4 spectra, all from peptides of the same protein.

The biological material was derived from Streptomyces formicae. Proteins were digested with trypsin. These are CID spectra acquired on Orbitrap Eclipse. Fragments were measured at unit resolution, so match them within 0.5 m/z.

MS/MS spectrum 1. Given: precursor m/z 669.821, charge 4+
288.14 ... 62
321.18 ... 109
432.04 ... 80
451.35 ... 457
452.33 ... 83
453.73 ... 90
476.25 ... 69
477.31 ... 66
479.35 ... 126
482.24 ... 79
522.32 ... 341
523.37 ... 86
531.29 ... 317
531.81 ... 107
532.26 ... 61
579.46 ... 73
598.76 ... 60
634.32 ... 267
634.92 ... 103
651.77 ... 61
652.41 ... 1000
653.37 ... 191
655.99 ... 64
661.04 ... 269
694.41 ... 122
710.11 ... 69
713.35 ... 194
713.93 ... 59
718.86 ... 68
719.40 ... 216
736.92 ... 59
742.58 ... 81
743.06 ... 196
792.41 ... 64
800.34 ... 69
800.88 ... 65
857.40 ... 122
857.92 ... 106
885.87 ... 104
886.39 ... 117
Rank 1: [TMTpro]-SAPDDDRPGDGPDNGPDDGAK[TMTpro]
How sure: firm, 99%
Could also be: n/a
Matched peaks:
- 451.35: y1
- 452.33: y1 iso1
- 482.24: y7^2
- 522.32: y2
- 523.37: y2 iso1
- 531.29: b7^2
- 579.46: y3
- 694.41: y4
- 743.06: b12^2
- 792.41: y5-NH3
- 800.34: b13^2
- 857.40: b14^2
- 885.87: b15^2

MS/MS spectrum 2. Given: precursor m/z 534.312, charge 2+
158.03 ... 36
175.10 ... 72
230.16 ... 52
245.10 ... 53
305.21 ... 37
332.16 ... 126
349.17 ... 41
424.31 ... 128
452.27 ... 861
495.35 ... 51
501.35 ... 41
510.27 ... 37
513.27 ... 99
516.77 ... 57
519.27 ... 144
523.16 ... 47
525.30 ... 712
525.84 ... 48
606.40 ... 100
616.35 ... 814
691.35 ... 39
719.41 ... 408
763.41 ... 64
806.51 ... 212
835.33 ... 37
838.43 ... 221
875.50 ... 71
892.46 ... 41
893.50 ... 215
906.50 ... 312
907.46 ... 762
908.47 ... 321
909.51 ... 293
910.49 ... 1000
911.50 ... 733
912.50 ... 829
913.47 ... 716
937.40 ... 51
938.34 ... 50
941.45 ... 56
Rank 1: [TMTpro]-FPGISSR
How sure: firm, 99%
Could also be: n/a
Matched peaks:
- 158.03: y1-NH3
- 175.10: y1
- 245.10: y2-NH3
- 332.16: y3-NH3
- 349.17: y3
- 424.31: a1
- 452.27: b1
- 501.35: y5-H2O
- 519.27: y5
- 525.30: parent-H2O^2
- 606.40: b3
- 616.35: y6
- 691.35: a4
- 719.41: b4
- 806.51: b5
- 875.50: b6-H2O
- 893.50: b6

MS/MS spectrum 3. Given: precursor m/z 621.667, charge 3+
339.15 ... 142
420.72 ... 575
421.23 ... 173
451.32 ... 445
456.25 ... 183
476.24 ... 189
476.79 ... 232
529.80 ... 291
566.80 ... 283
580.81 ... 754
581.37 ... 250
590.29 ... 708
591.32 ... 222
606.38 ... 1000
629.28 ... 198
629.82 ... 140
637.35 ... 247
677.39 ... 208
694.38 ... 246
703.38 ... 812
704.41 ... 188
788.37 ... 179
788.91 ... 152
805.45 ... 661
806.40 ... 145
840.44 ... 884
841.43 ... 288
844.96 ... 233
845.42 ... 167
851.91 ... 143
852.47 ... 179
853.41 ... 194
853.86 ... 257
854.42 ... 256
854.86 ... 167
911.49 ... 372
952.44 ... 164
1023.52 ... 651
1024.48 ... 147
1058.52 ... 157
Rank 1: [TMTpro]-VSDAQFAHLNGMLR
How sure: firm, 99%
Could also be: n/a
Matched peaks:
- 420.72: y7^2
- 456.25: y8^2
- 476.24: y4
- 529.80: y9^2
- 580.81: b8^2
- 590.29: y5
- 591.32: y5 iso1
- 606.38: b3
- 629.28: y11^2
- 637.35: b9^2
- 677.39: b4
- 694.38: b10^2
- 703.38: y6
- 704.41: y6 iso1
- 788.37: b12^2 or b5-NH3
- 805.45: b5
- 806.40: b5 iso1
- 840.44: y7
- 841.43: y7 iso1
- 844.96: b13^2
- 911.49: y8
- 952.44: b6
- 1023.52: b7
- 1024.48: b7 iso1
- 1058.52: y9

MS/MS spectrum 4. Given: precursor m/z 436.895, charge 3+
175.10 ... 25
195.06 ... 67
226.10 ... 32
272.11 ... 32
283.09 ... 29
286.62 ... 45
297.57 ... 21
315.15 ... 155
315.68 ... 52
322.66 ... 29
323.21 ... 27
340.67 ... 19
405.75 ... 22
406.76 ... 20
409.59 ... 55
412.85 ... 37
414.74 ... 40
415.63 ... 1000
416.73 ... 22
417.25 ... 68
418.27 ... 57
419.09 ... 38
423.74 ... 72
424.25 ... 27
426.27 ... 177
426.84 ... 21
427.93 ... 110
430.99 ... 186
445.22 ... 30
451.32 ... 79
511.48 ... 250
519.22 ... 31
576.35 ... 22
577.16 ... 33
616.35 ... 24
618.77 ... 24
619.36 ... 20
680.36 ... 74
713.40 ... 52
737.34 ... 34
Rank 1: [TMTpro]-IM[Oxidation]DGHYPR
How sure: firm, 99%
Could also be: n/a
Matched peaks:
- 175.10: y1
- 272.11: y2
- 286.62: y4^2
- 315.15: y5^2
- 430.99: parent-H2O^3
- 519.22: b6^2
- 680.36: b3
- 737.34: b4

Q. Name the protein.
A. Zn-dependent protease with chaperone function (KY5_2704, A0A291Q7X8).

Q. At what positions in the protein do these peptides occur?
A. FPGISSR (25-31), VSDAQFAHLNGMLR (78-91), IMDGHYPR (285-292), SAPDDDRPGDGPDNGPDDGAK (350-370).

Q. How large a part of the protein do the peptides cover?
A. They account for 50 of the protein's 370 residues (14%).